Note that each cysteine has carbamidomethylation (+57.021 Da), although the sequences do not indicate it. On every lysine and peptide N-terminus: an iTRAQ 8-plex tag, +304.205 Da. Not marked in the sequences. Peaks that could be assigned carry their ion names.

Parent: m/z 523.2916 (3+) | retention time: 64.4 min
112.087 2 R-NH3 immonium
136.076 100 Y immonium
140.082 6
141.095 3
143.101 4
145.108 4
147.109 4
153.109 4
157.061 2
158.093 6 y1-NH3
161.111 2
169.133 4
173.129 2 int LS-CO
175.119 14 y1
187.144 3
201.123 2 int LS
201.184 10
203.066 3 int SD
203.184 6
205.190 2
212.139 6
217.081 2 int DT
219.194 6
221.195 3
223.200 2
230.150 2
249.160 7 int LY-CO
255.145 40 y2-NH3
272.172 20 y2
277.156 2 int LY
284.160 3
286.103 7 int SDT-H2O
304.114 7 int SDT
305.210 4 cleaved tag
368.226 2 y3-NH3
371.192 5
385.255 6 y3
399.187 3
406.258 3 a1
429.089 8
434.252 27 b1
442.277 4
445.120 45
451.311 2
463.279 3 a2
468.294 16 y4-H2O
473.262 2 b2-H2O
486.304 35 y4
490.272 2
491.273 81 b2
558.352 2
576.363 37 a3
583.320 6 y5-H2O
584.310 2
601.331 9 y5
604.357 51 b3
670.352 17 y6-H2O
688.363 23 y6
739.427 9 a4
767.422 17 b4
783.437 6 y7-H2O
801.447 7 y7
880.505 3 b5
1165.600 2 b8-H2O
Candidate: EGLYLSDTLPR - 0.99
Precursor error: -1.9 ppm | Cleavages seen: 10 of 10

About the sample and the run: Source species: Rattus rattus. Cleavage enzyme: trypsin. Setup: LTQ Orbitrap Velos, HCD.